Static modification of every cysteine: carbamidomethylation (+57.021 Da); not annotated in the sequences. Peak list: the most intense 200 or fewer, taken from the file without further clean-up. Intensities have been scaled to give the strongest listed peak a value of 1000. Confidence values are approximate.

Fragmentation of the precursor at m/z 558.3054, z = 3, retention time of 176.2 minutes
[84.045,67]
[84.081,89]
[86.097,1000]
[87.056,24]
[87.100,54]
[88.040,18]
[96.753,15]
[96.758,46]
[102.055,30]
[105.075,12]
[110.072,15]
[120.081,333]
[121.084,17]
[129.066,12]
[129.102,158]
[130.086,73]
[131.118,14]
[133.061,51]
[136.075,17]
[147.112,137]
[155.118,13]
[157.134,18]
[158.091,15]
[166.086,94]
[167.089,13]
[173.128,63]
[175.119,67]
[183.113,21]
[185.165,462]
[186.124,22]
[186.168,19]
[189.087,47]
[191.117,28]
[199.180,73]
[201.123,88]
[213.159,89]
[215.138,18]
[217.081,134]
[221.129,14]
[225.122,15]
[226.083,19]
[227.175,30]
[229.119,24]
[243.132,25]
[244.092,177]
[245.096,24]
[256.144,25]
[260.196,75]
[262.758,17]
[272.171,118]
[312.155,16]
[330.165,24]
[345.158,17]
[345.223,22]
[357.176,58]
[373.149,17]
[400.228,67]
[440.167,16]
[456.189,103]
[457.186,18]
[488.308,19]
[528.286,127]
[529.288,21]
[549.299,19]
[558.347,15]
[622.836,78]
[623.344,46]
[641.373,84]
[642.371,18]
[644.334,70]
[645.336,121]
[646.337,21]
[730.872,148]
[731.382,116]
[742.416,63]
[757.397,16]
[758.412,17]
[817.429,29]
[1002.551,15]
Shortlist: {"VISELEGKDVDEVIK": "near certain"}
Modifications: none | Elemental formula: C73H125N17O27 | Theoretical neutral mass: 1671.8931 Da | Bonds covered: 7 of 14 | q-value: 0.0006 | Protein match: Large ribosomal subunit protein P2 (TRIADDRAFT_37976, B3S1V3) | Protein positions: 42-56 | Measured neutral mass: 1671.894 Da
Marked peaks: imm(E-H2O) = 84.05; imm(K-NH3) = 84.08; imm(L/I) = 86.10; imm(L/I)+i = 87.10; imm(D) = 88.04; imm(E) = 102.06; y1-H2O = 129.10; y1-NH3 = 130.09; y1 = 147.11; IS-CO internal = 173.13; IS-H2O internal = 183.11; a2 = 185.17; GK internal = 186.12; a2+i = 186.17; SE-CO internal = 189.09; IS internal = 201.12; b2 = 213.16; EL-CO internal = 215.14; SE internal = 217.08; EL-H2O internal = 225.12; EV internal = 229.12; EL internal = 243.13; y2 = 260.20; ISE-H2O internal = 312.16; ISE internal = 330.17; y4 = 488.31; y11^2 = 622.84; y13^2 = 730.87; y7 = 817.43; y9 = 1002.55

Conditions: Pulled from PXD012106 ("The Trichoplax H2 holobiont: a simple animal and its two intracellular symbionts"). The material is from Trichoplax sp. H2. Sample details: material: whole animals. Enzymatic digestion was performed using trypsin. Tandem mass spectra were obtained on Q Exactive by means of HCD fragmentation.